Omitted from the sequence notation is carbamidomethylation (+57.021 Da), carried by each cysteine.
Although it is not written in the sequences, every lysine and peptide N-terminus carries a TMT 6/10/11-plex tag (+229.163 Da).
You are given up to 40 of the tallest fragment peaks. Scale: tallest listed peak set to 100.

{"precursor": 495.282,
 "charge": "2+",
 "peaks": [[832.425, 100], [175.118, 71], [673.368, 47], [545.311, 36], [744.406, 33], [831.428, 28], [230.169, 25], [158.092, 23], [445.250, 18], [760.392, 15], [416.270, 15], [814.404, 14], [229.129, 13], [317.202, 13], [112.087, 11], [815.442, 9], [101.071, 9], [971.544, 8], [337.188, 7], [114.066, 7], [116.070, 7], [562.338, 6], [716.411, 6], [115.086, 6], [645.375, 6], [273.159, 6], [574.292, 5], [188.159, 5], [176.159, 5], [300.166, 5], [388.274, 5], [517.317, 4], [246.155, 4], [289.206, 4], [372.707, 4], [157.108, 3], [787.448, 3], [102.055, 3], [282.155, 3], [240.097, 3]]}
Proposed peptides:
#1 SVEQAAR	99%
Elemental formula: C38[13C]4H73N12[15N]O14
Explained intensity: 62%
Bond coverage: 6 of 6
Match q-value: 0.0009
Protein: VWFA domain-containing protein (NEMVEDRAFT_v1g207953, A7S7E3)
Residues whose order the peaks leave open: none
Assignments: 175.118 y1, 673.368 b4, 545.311 b3, 744.406 b5, 230.169 whole tag, 158.092 y1-NH3, 445.250 y4, 416.270 b2, 229.129 y2-NH3, 317.202 b1, 112.087 Imm-R-NH3, 815.442 b6, 101.071 Imm-Q, 716.411 a5, 645.375 a4, 574.292 y5, 300.166 y3-NH3, 388.274 a2, 517.317 a3, 246.155 y2, 289.206 a1, 157.108 y1-H2O, 787.448 a6, 102.055 Imm-E

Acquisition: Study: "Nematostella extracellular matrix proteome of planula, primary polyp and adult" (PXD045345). Species: Nematostella vectensis. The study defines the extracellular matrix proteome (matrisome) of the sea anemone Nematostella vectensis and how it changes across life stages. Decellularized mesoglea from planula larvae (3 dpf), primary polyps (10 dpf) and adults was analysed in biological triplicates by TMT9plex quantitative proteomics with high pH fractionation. Sample details: material: decellularized mesoglea (extracellular matrix). The protease here was trypsin. Analysis was carried out on Q Exactive.